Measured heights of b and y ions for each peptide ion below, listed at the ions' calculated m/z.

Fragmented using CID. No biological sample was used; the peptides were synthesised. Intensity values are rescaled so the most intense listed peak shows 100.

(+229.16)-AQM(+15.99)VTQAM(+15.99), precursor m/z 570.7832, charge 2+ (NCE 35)
166.0532;11 (y1)
237.0903;57 (y2)
301.2073;3 (b1)
365.1489;26 (y3)
429.2659;9 (b2)
466.1966;60 (y4)
565.2650;5 (y5)
576.3013;2 (b3)
675.3697;82 (b4)
712.3004;4 (y6)
776.4174;45 (b5)
840.3590;2 (y7)
904.4760;100 (b6)
975.5131;97 (b7)

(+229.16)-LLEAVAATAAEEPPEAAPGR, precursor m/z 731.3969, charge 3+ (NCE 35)
329.1932;34 (y3)
343.2543;1 (b1)
349.1850;3 (y7++)
397.7114;41 (y8++)
400.2303;12 (y4)
456.3383;2 (b2)
462.2327;2 (y9++)
471.2674;8 (y5)
526.7540;40 (y10++)
562.2725;3 (y11++)
597.7911;2 (y12++)
600.3100;4 (y6)
648.3149;9 (y13++)
656.4180;4 (b4)
683.8335;2 (y14++)
697.3628;10 (y7)
719.3521;7 (y15++)
755.4865;11 (b5)
794.4155;100 (y8)
826.5236;6 (b6)
897.5607;28 (b7)
923.4581;18 (y9)
925.4681;2 (y19++)
998.6083;9 (b8)
1052.5007;11 (y10)
1069.6455;10 (b9)
1123.5378;7 (y11)
1140.6826;8 (b10)
1269.7252;4 (b11)
1398.7678;28 (b12)

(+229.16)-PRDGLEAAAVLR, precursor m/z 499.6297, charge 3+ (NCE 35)
175.1190;40 (y1)
242.1657;8 (b2++)
288.2030;8 (y2)
299.6791;44 (b3++)
300.6950;8 (y6++)
328.1899;8 (b4++)
365.2163;8 (y7++)
384.7319;20 (b5++)
387.2714;12 (y3)
421.7584;4 (y8++)
449.2532;76 (b6++)
450.2691;20 (y9++)
458.3085;40 (y4)
483.3241;28 (b2)
484.7718;76 (b7++)
520.2903;28 (b8++)
529.3456;28 (y5)
555.8089;88 (b9++)
585.8331;24 (y11++)
598.3510;8 (b3)
600.3828;64 (y6)
605.3431;100 (b10++)
661.8851;72 (b11++)
729.4254;8 (y7)
768.4565;4 (b5)
842.5094;4 (y8)
899.5309;16 (y9)

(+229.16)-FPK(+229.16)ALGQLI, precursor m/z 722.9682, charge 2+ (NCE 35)
377.2386;17 (b1)
451.7968;10 (b4++)
508.3389;16 (b5++)
534.8525;2 (y8++)
536.8496;11 (b6++)
600.8789;100 (b7++)
657.4209;78 (b8++)
831.5493;2 (b3)
902.5864;4 (b4)
971.6451;2 (y7)
1015.6705;3 (b5)
1068.6979;48 (y8)
1072.6919;3 (b6)
1200.7505;2 (b7)

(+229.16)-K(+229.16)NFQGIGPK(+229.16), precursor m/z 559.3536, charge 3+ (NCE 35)
294.2177;6 (b1++)
351.2392;12 (b2++)
376.2757;62 (y1)
424.7733;19 (b3++)
473.3285;44 (y2)
488.2949;56 (y7++)
517.3134;91 (b5++)
530.3500;100 (y3)
545.3163;66 (y8++)
573.8554;62 (b6++)
587.4281;9 (b1)
602.3661;44 (b7++)
643.4340;22 (y4)
650.8925;50 (b8++)
700.4555;38 (y5)
701.4710;22 (b2)
828.5141;9 (y6)
848.5394;6 (b3)
975.5825;6 (y7)

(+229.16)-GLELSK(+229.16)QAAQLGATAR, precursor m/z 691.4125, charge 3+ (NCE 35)
246.1561;2 (y2)
287.1917;7 (b1)
347.2037;3 (y3)
400.2757;11 (b2)
418.2408;3 (y4)
429.7432;7 (y9++)
475.2623;20 (y5)
529.3184;58 (b3)
543.8498;38 (b6++)
588.3464;16 (y6)
607.8791;64 (b7++)
642.4024;15 (b4)
643.3976;69 (b8++)
672.4015;10 (y11++)
678.9162;20 (b9++)
716.4050;41 (y7)
729.4344;8 (b5)
742.9455;100 (b10++)
772.4595;70 (y13++)
787.4421;32 (y8)
799.4875;49 (b11++)
827.9982;51 (b12++)
836.9808;15 (y14++)
858.4792;26 (y9)
863.5168;24 (b13++)
893.5228;18 (y15++)
914.0406;16 (b14++)
949.5592;44 (b15++)
986.5378;17 (y10)
1086.6923;1 (b6)
1214.7509;1 (b7)
1285.7880;1 (b8)
1356.8251;2 (b9)
1430.8276;1 (y12)

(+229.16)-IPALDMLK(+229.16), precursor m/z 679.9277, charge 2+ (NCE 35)
343.2543;35 (b1)
376.2757;7 (y1)
489.3598;4 (y2)
508.8042;5 (y7++)
511.3441;2 (b3)
620.4003;26 (y3)
624.4282;3 (b4)
735.4272;7 (y4)
739.4551;17 (b5)
848.5113;4 (y5)
870.4957;2 (b6)
919.5484;2 (y6)
983.5797;3 (b7)
1016.6012;100 (y7)

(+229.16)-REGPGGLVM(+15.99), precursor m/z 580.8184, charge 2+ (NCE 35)
166.0532;2 (y1)
265.1216;5 (y2)
363.7084;1 (b5++)
386.2713;6 (b1)
392.2192;3 (b6++)
435.2272;7 (y4)
448.7612;24 (b7++)
498.2954;100 (b8++)
515.3139;8 (b2)
589.3014;1 (y6)
646.3229;8 (y7)
775.3655;2 (y8)
783.4311;2 (b6)
896.5151;9 (b7)
995.5836;14 (b8)

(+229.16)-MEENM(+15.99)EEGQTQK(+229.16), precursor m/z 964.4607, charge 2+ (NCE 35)
376.2757;33 (y1)
490.2533;33 (b2)
605.3820;33 (y3)
619.2959;67 (b3)
733.4406;33 (y4)
790.4620;100 (y5)
919.5046;67 (y6)
1138.4594;67 (b7)
1309.6255;33 (y9)

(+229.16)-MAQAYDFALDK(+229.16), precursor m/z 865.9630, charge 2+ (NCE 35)
361.2107;20 (b1)
376.2757;100 (y1)
432.2478;20 (b2)
491.3027;19 (y2)
560.3064;38 (b3)
604.3867;19 (y3)
631.3435;29 (b4)
675.4238;19 (y4)
685.8613;2 (y10++)
794.4068;22 (b5)
822.4922;92 (y5)
909.4338;98 (b6)
937.5192;22 (y6)
1056.5022;15 (b7)
1100.5825;29 (y7)
1127.5393;21 (b8)
1171.6196;24 (y8)
1240.6234;13 (b9)
1299.6782;9 (y9)
1355.6503;76 (b10)
1370.7153;22 (y10)

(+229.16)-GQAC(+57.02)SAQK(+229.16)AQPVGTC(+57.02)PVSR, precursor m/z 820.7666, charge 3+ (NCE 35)
287.1917;1 (b1)
415.2502;3 (b2)
458.2722;7 (y4)
486.2874;3 (b3)
618.3028;5 (y5)
645.3555;23 (b8++)
646.3180;6 (b4)
680.8740;31 (b9++)
719.3505;2 (y6)
733.3500;4 (b5)
744.9033;100 (b10++)
764.9270;9 (y12++)
776.3719;15 (y7)
793.4297;8 (b11++)
804.3871;8 (b6)
828.9563;4 (y13++)
842.9639;16 (b12++)
864.4749;3 (y14++)
871.4746;5 (b13++)
875.4404;2 (y8)
907.9908;5 (y15++)
921.9985;7 (b14++)
932.4457;4 (b7)
972.4931;45 (y9)
988.0062;8 (y16++)
1002.0138;13 (b15++)
1023.5247;8 (y17++)
1087.5541;3 (y18++)
1100.0743;2 (b17++)
1100.5518;13 (y10)
1143.5903;17 (b18++)
1171.5889;6 (y11)
1360.7407;2 (b9)
1488.7993;3 (b10)

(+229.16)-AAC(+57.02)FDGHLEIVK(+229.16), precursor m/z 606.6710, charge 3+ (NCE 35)
301.2073;1 (b1)
372.2444;2 (b2)
376.2757;47 (y1)
415.7811;4 (y5++)
475.3441;72 (y2)
484.3105;6 (y6++)
494.7290;100 (b7++)
512.8213;28 (y7++)
532.2751;7 (b3)
551.2711;66 (b8++)
570.3347;7 (y8++)
588.4282;69 (y3)
615.7924;74 (b9++)
643.8690;3 (y9++)
672.3344;68 (b10++)
679.3435;5 (b4)
717.4708;83 (y4)
721.8686;16 (b11++)
723.8843;2 (y10++)
759.4028;1 (y11++)
794.3704;48 (b5)
830.5549;36 (y5)
851.3919;25 (b6)
988.4508;11 (b7)

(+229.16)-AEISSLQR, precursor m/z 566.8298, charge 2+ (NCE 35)
175.1190;32 (y1)
252.1505;7 (y4++)
301.2073;29 (b1)
303.1775;6 (y2)
416.2616;9 (y3)
430.2499;100 (b2)
503.2936;12 (y4)
543.3340;65 (b3)
590.3256;43 (y5)
630.3660;43 (b4)
703.4097;89 (y6)
717.3980;91 (b5)
830.4821;72 (b6)
832.4523;56 (y7)
958.5406;93 (b7)

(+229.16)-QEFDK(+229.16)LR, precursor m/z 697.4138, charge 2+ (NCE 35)
288.2030;1 (y2)
358.2288;10 (b1)
454.2818;4 (y5++)
487.2714;21 (b2)
553.8160;9 (b5++)
610.3580;17 (b6++)
634.3398;9 (b3)
645.4609;97 (y3)
749.3668;100 (b4)
760.4879;5 (y4)
907.5563;21 (y5)
1036.5989;11 (y6)
1106.6246;5 (b5)
1219.7087;15 (b6)